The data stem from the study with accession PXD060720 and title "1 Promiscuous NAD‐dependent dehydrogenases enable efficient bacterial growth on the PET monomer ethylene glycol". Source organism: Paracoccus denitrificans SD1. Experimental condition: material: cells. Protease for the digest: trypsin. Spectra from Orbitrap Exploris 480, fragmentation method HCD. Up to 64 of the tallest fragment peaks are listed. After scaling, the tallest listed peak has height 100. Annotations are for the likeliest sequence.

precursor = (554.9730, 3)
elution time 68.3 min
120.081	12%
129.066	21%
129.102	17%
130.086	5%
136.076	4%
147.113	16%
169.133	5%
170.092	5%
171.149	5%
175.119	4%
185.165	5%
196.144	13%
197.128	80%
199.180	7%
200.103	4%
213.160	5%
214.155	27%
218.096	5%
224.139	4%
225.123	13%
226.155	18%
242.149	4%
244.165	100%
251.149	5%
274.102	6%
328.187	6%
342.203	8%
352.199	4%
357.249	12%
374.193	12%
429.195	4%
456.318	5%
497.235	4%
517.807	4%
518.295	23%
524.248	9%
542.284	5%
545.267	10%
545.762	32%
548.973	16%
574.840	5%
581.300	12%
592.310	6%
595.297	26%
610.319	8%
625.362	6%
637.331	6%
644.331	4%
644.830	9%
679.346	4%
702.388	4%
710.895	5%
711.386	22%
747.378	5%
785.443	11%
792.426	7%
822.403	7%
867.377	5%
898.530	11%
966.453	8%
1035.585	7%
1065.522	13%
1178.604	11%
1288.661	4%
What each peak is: 147.113 -> y1 +K, 244.165 -> y2 +P, 357.249 -> y3 +L, 456.318 -> y4 +V, 785.443 -> y7 +N(deam)DV, 898.530 -> y8 +I, 1035.585 -> y9 +H, 518.295 -> y9++, 574.840 -> y10++ +I, 625.362 -> y11++ +T, 711.386 -> y13++ +GD, 242.149 -> b2 +QI, 129.102 -> y1-H2O, 130.086 -> y1-NH3, 226.155 -> y2-H2O, 702.388 -> y13-H2O++, 224.139 -> b2-H2O, 225.123 -> b2-NH3, 497.235 -> b5-H2O, 610.319 -> b6-H2O, 747.378 -> b7-H2O, 374.193 -> b7-H2O++, 545.762 -> b10-H2O++, 595.297 -> b11-H2O++, 1288.661 -> b12-H2O, 644.830 -> b12-H2O++, 214.155 -> a2, 548.973 -> parent-H2O+++, 185.165 -> int VL-CO, 213.160 -> int VL, 251.149 -> int IH, 274.102 -> int GDT, 352.199 -> int TIH, 429.195 -> int N(deam)DVV
Best match: QIGDTIHIN(deam)DVVLPK (very likely, 95%)
Monoisotopic mass: 1661.8988 Da; Precursor mass error: -1.0 ppm; Protein's organism: Paracoccus denitrificans; Neutral mass: 1661.897 Da; Order not fixed by the main ion series: Q1-I2, G3-D4, N9-V11